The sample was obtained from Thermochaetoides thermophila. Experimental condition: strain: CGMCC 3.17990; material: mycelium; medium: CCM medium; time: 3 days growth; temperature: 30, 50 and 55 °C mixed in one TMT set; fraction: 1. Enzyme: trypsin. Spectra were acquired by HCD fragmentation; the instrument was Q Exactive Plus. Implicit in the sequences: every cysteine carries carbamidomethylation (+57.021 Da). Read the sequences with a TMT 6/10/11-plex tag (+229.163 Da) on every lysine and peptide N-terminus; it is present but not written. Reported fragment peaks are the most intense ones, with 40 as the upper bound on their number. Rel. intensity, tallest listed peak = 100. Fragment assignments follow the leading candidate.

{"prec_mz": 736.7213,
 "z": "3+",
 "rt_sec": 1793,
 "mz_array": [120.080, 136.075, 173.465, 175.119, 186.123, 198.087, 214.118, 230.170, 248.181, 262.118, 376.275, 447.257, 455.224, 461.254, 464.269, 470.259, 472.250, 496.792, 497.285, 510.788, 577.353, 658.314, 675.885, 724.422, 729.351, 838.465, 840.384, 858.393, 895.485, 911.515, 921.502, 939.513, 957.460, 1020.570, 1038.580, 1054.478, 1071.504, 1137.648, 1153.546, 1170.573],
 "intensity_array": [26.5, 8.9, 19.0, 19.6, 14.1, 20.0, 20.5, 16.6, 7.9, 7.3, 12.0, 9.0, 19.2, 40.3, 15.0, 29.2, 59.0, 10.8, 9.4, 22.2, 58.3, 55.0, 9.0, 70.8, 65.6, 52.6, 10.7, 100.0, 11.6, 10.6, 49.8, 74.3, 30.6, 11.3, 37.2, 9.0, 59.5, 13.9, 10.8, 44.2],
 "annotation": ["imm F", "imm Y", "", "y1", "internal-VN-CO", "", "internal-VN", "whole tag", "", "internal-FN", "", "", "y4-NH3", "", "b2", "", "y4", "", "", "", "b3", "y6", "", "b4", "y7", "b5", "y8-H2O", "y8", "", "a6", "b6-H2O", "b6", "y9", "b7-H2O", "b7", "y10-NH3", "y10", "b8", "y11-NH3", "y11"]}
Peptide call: AYLFNTVVNVEAGEPAER, 0.99
Elemental formula: C96[13C]4H155N24[15N]O31
Calculated mass: 2207.1425 Da
Organism: Chaetomium thermophilum